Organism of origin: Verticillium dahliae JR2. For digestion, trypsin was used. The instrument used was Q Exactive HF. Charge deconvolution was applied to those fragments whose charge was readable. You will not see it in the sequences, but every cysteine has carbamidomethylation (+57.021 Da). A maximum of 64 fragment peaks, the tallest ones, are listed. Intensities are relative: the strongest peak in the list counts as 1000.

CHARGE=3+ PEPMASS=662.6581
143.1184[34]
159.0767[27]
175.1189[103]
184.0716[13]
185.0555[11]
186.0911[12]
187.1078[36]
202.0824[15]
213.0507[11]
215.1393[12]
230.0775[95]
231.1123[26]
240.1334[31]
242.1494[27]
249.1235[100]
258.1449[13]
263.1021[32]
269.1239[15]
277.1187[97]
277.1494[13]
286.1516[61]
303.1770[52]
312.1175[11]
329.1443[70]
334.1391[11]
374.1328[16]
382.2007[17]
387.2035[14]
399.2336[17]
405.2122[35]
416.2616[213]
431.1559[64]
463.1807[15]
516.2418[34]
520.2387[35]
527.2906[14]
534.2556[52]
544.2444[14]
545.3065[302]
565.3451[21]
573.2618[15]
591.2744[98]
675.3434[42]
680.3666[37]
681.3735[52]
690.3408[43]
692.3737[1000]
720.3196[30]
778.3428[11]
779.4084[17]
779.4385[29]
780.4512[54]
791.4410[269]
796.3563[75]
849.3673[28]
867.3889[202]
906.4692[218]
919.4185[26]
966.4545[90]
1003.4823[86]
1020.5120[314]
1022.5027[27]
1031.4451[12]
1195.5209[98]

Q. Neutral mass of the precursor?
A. Neutral mass: 1984.952 Da; formula: (m/z − 1.00728) × 3.

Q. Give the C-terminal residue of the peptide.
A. Arginine, R.

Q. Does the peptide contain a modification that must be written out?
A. No, none to report.

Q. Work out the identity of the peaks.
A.
  175.1189 y1
  303.1770 y2
  416.2616 y3
  545.3065 y4
  692.3737 y5
  791.4410 y6
  906.4692 y7
  1020.5120 y8
  277.1187 b2
  405.2122 b3
  534.2556 b4
  796.3563 b6
  867.3889 b7
  966.4545 b8
  1195.5209 b10
  286.1516 y2-NH3
  399.2336 y3-NH3
  527.2906 y4-H2O
  675.3434 y5-NH3
  1003.4823 y8-NH3
  387.2035 b3-H2O
  516.2418 b4-H2O
  778.3428 b6-H2O
  249.1235 a2
  202.0824 internal ND-CO
  230.0775 internal ND
  240.1334 internal EK-H2O
  242.1494 internal LQ
  258.1449 internal EK
  263.1021 internal FD
  329.1443 internal VND
  334.1391 internal FDA
  463.1807 internal EFDA
  520.2387 internal KEFD

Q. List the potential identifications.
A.
1) FEKEFDAVNDVFELQR	very high

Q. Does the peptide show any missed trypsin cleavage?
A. 1 altogether: after K3.

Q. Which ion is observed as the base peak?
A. At m/z 692.3737 the ion is y5, which denotes the last 5 residues (FELQR), charge 1+.